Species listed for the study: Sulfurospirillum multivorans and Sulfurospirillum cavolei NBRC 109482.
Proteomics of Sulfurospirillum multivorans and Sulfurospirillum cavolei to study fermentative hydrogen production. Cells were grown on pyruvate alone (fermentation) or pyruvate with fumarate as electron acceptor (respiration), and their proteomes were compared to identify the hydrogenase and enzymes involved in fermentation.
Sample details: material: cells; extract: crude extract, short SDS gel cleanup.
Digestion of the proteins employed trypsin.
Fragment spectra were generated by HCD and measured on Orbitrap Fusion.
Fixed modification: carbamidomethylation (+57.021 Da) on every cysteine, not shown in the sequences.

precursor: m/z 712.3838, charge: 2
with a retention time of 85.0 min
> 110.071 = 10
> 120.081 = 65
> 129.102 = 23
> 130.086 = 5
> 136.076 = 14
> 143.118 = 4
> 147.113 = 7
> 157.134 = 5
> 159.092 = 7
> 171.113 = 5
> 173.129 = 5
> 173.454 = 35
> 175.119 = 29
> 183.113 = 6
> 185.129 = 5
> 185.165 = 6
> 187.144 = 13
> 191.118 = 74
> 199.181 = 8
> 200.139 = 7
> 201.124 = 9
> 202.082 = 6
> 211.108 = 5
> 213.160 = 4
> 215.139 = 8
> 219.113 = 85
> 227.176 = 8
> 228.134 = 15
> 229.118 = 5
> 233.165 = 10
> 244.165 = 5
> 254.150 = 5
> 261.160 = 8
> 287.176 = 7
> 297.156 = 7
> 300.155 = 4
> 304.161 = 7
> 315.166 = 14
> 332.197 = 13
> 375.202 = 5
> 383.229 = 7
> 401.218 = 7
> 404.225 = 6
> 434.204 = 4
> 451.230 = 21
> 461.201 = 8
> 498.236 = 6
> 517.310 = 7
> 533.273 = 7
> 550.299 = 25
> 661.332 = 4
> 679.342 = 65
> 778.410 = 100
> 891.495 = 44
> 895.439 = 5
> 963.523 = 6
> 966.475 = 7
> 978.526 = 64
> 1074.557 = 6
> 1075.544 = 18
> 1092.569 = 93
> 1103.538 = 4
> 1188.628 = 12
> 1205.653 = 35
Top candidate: AFLNSLVEVFER
Est. probability: 99%
Formula: C66H102N16O19
Calculated monoisotopic mass: 1422.7507 Da
Mass error: +1.6 ppm
Intensity explained: 79%
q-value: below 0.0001
From protein: Kinase (SMUL_1198, A0AA86AN24)
Species: Sulfurospirillum multivorans
Peak assignments:
| m/z | ion |
|---|---|
| 120.081 | imm. F |
| 173.129 | internal SL-CO |
| 175.119 | y1 |
| 183.113 | internal SL-H2O |
| 185.165 | internal LV-CO |
| 191.118 | a2 |
| 200.139 | internal LN-CO |
| 201.124 | internal SL |
| 202.082 | internal NS |
| 211.108 | internal VE-H2O |
| 213.160 | internal LV |
| 219.113 | b2 |
| 228.134 | internal LN |
| 229.118 | internal VE |
| 233.165 | internal FL-CO |
| 261.160 | internal FL |
| 297.156 | internal LNS-H2O |
| 304.161 | y2 |
| 315.166 | internal LNS |
| 332.197 | b3 |
| 375.202 | internal FLN |
| 434.204 | y3-NH3 |
| 451.230 | y3 |
| 533.273 | b5 |
| 550.299 | y4 |
| 661.332 | y5-H2O |
| 679.342 | y5 |
| 778.410 | y6 |
| 891.495 | y7 |
| 978.526 | y8 |
| 1074.557 | y9-H2O |
| 1075.544 | y9-NH3 |
| 1092.569 | y9 |
| 1188.628 | y10-NH3 |
| 1205.653 | y10 |